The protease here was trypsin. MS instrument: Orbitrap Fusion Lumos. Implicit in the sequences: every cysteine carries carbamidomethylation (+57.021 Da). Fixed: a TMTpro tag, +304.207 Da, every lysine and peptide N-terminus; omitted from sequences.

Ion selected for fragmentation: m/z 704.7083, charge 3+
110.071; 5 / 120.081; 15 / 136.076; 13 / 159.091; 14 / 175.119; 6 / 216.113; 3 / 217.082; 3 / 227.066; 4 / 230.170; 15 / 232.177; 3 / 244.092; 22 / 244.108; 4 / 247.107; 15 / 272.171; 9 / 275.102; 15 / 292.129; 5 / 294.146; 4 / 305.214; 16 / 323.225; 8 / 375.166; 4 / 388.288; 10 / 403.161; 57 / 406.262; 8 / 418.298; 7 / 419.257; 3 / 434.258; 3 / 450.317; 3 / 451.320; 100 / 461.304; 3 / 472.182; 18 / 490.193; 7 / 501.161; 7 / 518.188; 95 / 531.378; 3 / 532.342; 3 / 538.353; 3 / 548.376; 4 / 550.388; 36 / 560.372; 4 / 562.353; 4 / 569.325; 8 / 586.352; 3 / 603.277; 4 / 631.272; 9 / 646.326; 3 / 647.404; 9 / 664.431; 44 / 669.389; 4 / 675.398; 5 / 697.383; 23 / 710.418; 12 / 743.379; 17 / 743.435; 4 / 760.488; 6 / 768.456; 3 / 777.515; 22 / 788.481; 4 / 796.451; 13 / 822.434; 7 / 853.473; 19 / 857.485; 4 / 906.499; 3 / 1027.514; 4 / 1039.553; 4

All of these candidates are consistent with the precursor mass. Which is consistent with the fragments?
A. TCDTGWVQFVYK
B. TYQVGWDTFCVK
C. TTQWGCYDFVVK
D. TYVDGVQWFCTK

Which one? B, TYQVGWDTFCVK. Ion matches (b and y): 2 for A, 10 for B, 4 for C and 3 for D.

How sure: firm, 99%
Fragment assignments:
imm(F)	120.081
imm(Y)	136.076
imm(W)	159.091
tag ion	305.214
int. WDT	403.161
b1	406.262
y1	451.320
y2	550.388
b2	569.325
a3	669.389
b3	697.383
y3	710.418
a4	768.456
b4	796.451
b5	853.473
y4	857.485
b6	1039.553